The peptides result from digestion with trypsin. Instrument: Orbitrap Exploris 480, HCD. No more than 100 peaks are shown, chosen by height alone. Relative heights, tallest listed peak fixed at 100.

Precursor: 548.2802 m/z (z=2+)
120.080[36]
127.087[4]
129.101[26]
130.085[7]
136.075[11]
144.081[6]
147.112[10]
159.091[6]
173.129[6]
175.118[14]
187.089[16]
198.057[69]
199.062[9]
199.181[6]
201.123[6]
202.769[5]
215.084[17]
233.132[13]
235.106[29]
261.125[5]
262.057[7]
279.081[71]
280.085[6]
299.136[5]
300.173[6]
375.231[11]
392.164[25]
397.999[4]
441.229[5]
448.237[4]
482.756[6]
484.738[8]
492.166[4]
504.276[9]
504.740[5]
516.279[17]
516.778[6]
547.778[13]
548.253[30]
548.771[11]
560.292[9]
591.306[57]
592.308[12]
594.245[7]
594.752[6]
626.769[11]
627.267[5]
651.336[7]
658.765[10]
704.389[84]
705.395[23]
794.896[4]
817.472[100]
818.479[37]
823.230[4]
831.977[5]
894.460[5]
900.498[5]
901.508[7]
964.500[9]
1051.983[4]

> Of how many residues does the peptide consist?
It has 9 residues.

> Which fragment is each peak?
y1: 175.118
y3: 375.231
y4: 504.276
y5: 591.306
y6: 704.389
y7: 817.472
y8: 964.500
y8^2: 482.756
b2: 279.081
b3: 392.164
b2-CH4SO: 215.084
precursor-CH4SO^2: 516.279
int. IS-CO: 173.129
int. IS: 201.123
int. M[Oxidation]I-CO: 233.132
int. M[Oxidation]I: 261.125
b2 13C: 280.085
precursor-CH4SO^2 13C: 516.778
y5 13C: 592.308
y6 13C: 705.395
y7 13C: 818.479

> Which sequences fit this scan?
MM[Oxidation]IISELSR (0.95)